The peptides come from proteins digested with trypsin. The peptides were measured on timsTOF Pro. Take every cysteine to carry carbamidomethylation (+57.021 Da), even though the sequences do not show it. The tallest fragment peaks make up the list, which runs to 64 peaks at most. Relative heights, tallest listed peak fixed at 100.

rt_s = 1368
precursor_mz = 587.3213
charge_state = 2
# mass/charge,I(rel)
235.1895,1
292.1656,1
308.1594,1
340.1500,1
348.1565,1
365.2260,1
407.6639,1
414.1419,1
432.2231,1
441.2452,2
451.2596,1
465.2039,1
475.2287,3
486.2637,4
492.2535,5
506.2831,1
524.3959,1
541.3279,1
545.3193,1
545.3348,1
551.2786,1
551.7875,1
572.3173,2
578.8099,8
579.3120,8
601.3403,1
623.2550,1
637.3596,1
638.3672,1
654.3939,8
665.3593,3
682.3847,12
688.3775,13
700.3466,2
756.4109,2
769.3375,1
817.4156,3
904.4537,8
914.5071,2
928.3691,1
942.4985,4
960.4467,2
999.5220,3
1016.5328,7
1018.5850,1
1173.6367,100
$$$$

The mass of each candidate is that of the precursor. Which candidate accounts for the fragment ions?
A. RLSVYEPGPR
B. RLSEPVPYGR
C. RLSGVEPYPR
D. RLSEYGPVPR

It's B: RLSEPVPYGR.

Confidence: high
Marked peaks: {"prec": 1173.6367, "y6": 688.3775, "b6": 682.3847, "prec-NH3++ isotope": 579.3120, "a6": 654.3939, "prec-NH3++": 578.8099, "y8": 904.4537, "y4": 492.2535, "b4": 486.2637, "b8": 942.4985, "y4-NH3": 475.2287, "b9": 999.5220, "y7": 817.4156, "b6-NH3": 665.3593, "a8": 914.5071, "b5++": 292.1656}